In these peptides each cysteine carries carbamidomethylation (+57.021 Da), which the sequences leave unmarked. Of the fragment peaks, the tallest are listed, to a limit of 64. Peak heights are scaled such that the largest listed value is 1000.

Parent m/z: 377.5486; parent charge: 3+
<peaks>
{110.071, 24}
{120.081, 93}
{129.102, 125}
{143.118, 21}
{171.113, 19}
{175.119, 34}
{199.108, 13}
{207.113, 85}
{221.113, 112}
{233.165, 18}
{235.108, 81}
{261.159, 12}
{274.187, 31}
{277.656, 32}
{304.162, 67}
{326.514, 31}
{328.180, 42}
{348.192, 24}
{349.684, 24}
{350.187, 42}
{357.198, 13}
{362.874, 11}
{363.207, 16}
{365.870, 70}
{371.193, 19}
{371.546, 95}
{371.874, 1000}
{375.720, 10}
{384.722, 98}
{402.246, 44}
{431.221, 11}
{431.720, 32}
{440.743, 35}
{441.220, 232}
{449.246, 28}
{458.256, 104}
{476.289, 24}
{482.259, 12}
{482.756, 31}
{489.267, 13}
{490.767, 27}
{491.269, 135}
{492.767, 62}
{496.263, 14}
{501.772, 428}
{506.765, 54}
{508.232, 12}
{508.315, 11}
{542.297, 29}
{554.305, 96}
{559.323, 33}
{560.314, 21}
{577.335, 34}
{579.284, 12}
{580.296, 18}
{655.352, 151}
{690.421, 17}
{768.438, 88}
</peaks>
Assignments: 371.874 parent-NH3^3+, 501.772 y8^2+, 441.220 y3, 655.352 y5, 221.113 y3^2+, 458.256 y7^2+, 384.722 y6^2+, 554.305 y4, 371.546 parent-H2O^3+, 120.081 imm(F), 768.438 y6, 207.113 int. SF-CO, 235.108 int. SF, 304.162 y2, 492.767 y8-H2O^2+, 328.180 y5^2+, 175.119 y1, 577.335 b5, 559.323 b5-H2O, 277.656 y4^2+, 449.246 y7-H2O^2+, 348.192 int. SFL, 110.071 imm(H), 476.289 b4, 560.314 b5-NH3, 233.165 int. FL-CO, 690.421 b6, 363.207 b3, 199.108 b2-NH3, 261.159 int. FL, 375.720 y6-H2O^2+
Plausible peptides:
#1 KSFLTLHER - 99%
PTMs: none | Theoretical neutral mass: 1129.6244 Da | Mass error: -0.4 ppm | Share of listed intensity explained: 78% | Cleavages seen: 8 of 8 | Order taken from the database: none

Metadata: Sample details: run type: standard. The fragmentation method was HCD. Source: synthetic peptides.